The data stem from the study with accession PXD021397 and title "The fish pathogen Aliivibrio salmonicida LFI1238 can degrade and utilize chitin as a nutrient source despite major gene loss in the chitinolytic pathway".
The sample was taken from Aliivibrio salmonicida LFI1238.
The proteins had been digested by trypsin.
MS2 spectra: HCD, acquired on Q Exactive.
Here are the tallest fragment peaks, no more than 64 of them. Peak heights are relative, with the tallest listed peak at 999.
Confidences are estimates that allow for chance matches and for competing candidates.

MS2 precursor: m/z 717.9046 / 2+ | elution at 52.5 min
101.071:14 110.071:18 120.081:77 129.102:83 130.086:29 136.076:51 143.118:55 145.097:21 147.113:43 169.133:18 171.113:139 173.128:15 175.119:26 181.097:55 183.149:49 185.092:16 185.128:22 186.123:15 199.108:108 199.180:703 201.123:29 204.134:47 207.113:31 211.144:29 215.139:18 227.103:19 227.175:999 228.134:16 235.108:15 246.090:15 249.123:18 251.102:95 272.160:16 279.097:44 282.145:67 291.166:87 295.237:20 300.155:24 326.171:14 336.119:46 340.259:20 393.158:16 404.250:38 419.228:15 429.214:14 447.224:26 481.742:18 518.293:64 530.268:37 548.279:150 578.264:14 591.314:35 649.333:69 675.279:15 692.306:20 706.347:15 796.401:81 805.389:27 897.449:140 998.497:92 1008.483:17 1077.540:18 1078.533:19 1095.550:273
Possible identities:
* LLIPTTFMNLSGK, probability 0.99
Chemical formula: C66H111N15O18S
Calculated mass: 1433.7952 Da
Cleavages seen: 11 of 12
Source protein: Peptidyl-tRNA hydrolase (pth, B6EHH0)
Stretches of unproven order: none
Explained peaks: 147.113 y_1, 204.134 y_2, 291.166 y_3, 404.250 y_4, 518.293 y_5, 649.333 y_6, 796.401 y_7, 897.449 y_8, 998.497 y_9, 1095.550 y_10, 548.279 y_10²⁺, 227.175 b_2, 340.259 b_3, 129.102 y_1-H2O, 130.086 y_1-NH3, 186.123 y_2-H2O, 1077.540 y_10-H2O, 1078.533 y_10-NH3, 199.180 a_2, 171.113 internal-PT-CO, 173.128 internal-LS-CO, 181.097 internal-PT-H2O, 183.149 internal-IP-CO, 199.108 internal-PT, 201.123 internal-LS, 211.144 internal-IP, 228.134 internal-NL, 246.090 internal-MN, 249.123 internal-TF, 282.145 internal-PTT-H2O, 300.155 internal-PTT, 393.158 internal-FMN, 447.224 internal-PTTF, 578.264 internal-PTTFM, 692.306 internal-PTTFMN, 120.081 Imm-F